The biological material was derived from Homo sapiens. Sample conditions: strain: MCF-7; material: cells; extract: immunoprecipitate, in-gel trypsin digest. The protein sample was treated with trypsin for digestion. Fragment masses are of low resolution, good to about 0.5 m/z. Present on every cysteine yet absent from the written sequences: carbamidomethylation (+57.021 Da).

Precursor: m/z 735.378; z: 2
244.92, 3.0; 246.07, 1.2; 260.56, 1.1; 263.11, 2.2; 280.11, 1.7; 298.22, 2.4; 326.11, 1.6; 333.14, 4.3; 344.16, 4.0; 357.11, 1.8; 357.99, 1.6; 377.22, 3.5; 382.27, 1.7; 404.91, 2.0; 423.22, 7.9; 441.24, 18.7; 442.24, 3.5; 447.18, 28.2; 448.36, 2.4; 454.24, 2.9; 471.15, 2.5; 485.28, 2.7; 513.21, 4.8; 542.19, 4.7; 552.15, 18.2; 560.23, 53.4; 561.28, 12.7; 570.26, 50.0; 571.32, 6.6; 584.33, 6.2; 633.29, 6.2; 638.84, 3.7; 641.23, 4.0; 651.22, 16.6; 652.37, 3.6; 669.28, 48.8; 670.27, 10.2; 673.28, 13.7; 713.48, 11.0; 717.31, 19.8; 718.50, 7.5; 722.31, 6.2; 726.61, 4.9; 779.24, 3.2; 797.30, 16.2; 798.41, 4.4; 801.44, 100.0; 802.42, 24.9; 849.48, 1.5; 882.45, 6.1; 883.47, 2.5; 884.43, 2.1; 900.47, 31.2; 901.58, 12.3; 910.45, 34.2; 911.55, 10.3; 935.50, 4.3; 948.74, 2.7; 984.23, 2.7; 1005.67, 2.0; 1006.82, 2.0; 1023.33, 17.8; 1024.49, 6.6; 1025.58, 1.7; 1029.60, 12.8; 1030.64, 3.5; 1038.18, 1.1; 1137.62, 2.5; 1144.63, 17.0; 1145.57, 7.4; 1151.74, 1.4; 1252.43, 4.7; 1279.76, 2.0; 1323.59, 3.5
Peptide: [Delta:H(2)C(2)]-EGLDEVAGIINDAK
ID confidence: probable
Next best: nothing close
Mods: an acetaldehyde adduct on the N-terminus; Matched intensity: 79%; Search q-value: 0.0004; Protein: Cytoskeleton-associated protein 5 (CKAP5, Q14008); Observed mass: 1468.741 Da; Residues the ladder does not order: E1-L3, A7-G8, D12-A13
Fragment ions:
- 298.22: a3+
- 326.11: b3+
- 333.14: y3+
- 423.22: b4-H2O+
- 441.24: b4+
- 442.24: b4+ isotope
- 447.18: y4+
- 448.36: y4+ isotope
- 552.15: b5-H2O+
- 560.23: y5+
- 561.28: y5+ isotope
- 570.26: b5+
- 571.32: b5+ isotope
- 641.23: a6+
- 651.22: b6-H2O+
- 652.37: b6-H2O+ isotope
- 669.28: b6+
- 670.27: b6+ isotope
- 673.28: y6+
- 722.31: b7-H2O+
- 779.24: b8-H2O+
- 797.30: b8+
- 798.41: b8+ isotope
- 801.44: y8+
- 802.42: y8+ isotope
- 900.47: y9+
- 901.58: y9+ isotope
- 910.45: b9+
- 911.55: b9+ isotope
- 1029.60: y10+
- 1030.64: y10+ isotope
- 1137.62: b11+
- 1144.63: y11+
- 1145.57: y11+ isotope
- 1323.59: b13+